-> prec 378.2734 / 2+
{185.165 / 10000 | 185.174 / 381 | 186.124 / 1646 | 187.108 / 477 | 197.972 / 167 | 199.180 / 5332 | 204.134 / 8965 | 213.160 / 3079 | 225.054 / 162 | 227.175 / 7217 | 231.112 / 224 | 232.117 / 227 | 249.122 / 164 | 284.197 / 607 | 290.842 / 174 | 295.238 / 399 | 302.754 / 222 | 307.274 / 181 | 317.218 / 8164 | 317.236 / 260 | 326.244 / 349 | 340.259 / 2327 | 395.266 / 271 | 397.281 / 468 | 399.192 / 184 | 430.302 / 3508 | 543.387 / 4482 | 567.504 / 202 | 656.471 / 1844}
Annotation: {"204.13": "y2", "317.22": "y3", "430.30": "y4", "543.39": "y5", "656.47": "y6", "213.16": "b2", "326.24": "b3", "186.12": "y2-H2O", "187.11": "y2-NH3", "185.17": "a2", "199.18": "internal LL-CO", "227.18": "internal LL", "284.20": "internal LLG", "340.26": "internal LLL", "397.28": "internal LLLG"}
Top hit: VLLLLGK (prob. 99%)
Monoisotopic mass: 754.5317 Da
Backbone bonds with an ion: 5 of 6
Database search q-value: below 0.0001
Source protein: Type-4 uracil-DNA glycosylase (CT0206, Q8KFW4)
Position in protein: 137-143
Precursor neutral mass: 754.532 Da
Residues whose order the peaks leave open: G6-K7

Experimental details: This sample is of Chlorobaculum tepidum TLS origin. The sample: material: whole cell lysate; time: 40 hours post incubation. The peptides come from proteins digested with trypsin. The experiment used HCD for fragmentation.